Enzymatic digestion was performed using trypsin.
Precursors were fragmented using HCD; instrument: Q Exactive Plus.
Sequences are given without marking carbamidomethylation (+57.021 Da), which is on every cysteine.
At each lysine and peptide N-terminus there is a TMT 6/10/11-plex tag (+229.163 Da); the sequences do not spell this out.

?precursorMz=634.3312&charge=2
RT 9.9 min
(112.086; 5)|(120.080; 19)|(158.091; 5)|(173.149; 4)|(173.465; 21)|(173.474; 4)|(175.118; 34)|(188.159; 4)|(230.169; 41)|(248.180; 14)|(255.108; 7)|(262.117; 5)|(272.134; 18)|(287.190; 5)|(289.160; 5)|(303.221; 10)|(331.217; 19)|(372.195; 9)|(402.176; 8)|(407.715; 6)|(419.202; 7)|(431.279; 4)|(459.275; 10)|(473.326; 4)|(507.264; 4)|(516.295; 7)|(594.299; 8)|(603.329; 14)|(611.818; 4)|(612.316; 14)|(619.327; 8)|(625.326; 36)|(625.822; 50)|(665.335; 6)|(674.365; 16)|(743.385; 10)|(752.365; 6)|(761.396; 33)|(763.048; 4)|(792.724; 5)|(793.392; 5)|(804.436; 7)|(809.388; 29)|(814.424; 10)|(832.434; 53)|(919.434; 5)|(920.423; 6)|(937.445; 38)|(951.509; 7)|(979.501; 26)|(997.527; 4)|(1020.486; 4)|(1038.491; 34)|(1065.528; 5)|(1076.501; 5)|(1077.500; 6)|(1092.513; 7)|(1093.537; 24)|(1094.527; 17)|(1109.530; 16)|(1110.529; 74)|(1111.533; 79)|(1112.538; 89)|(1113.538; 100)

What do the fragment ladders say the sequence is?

The precursor at m/z 634.3312 with charge 2+ has a neutral mass of 1266.648 Da.

y ions read from the C-terminal end; the starting point is water plus a proton (19.018):
y1 175.118: +156.100 = R
y2 289.160: +114.042 = N
y4 507.264: +218.104 = a gap that fits A + F (order open)
y5 594.299: +87.035 = S
y6 665.335: +71.036 = A
y7 752.365: +87.030 = S
y8 809.388: +57.023 = G
y9 937.445: +128.057 = Q
What is left from the last y ion to MH+: 330.21 = T with the terminal +229.16

b series (read from the N-terminus; start 1.007, a proton):
b1 331.217: +330.210 = T with the terminal +229.16
b2 459.275: +128.058 = Q
b3 516.295: +57.020 = G
b4 603.329: +87.034 = S
b5 674.365: +71.036 = A
b6 761.396: +87.031 = S
b7 832.434: +71.038 = A
b8 979.501: +147.067 = F
b9 1093.537: +114.036 = N
The last b ion falls 156.11 short of MH+ minus water, which corresponds to R

Match = TQGSASAFNR, mass (calc.) = 1266.652 Da.

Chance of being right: 0.99
Explained peaks:
112.086 imm R-NH3
120.080 imm F
158.091 y1-NH3+
175.118 y1+
230.169 intact tag
262.117 int. FN
272.134 y2-NH3+
289.160 y2+
303.221 a1+
331.217 b1+
419.202 y3-NH3+
431.279 a2+
459.275 b2+
507.264 y4+
516.295 b3+
594.299 y5+
603.329 b4+
625.326 parent-H2O++
625.822 parent-NH3++
665.335 y6+
674.365 b5+
743.385 b6-H2O+
752.365 y7+
761.396 b6+
804.436 a7+
809.388 y8+
814.424 b7-H2O+
832.434 b7+
919.434 y9-H2O+
920.423 y9-NH3+
937.445 y9+
951.509 a8+
979.501 b8+
1093.537 b9+